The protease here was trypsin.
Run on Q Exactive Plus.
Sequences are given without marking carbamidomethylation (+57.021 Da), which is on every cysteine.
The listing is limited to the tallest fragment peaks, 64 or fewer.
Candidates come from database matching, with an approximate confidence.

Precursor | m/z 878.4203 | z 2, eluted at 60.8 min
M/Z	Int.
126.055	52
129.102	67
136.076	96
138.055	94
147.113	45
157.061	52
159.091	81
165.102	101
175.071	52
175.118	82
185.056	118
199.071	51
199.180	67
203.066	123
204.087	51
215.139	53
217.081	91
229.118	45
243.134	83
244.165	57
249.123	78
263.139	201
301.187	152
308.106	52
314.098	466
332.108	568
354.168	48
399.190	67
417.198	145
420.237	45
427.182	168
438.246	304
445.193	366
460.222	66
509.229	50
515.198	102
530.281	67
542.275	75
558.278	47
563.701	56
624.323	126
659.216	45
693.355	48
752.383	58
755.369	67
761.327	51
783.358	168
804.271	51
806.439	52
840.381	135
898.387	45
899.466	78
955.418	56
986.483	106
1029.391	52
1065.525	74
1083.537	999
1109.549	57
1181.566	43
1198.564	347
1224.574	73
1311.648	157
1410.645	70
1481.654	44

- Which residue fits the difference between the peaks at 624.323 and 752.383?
  The step is 128.060; glutamine (Q) has residue mass 128.059 and matches it.

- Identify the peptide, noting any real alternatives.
  N[+0.9840]SELIDPSFQWHGPK (prob. 98%)

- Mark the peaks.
  1083.537 y9; 332.108 b3; 314.098 b3-H2O; 445.193 b4; 1198.564 y10; 438.246 y4; 783.358 int PSFQWH; 427.182 b4-H2O; 1311.648 y11; 301.187 y3; 417.198 a4; 624.323 y5; 203.066 b2; 185.056 b2-H2O; 986.483 y8; 217.081 int SE; 243.134 int EL; 159.091 immonium W; 542.275 y9++; 1065.525 y9-H2O; 530.281 a5; 129.102 y1-H2O; 460.222 int PSFQ; 752.383 y6; 244.165 y2; 215.139 int EL-CO; 175.071 a2; 199.071 int SE-H2O; 558.278 b5; 420.237 y4-H2O; 229.118 int ID; 147.113 y1

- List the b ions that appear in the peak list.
  b2, b3, b4 and b5.

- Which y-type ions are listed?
  y1, y2, y3, y4, y5, y6, y8, y9, y10 and y11.

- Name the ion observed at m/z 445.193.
  m/z 445.193: b4, the first 4 residues (NSEL), charge 1+.

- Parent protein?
  Zona pellucida binding protein (ZPBP, A0AC11BD33), residues 92 to 106 (shared; other genes: 1).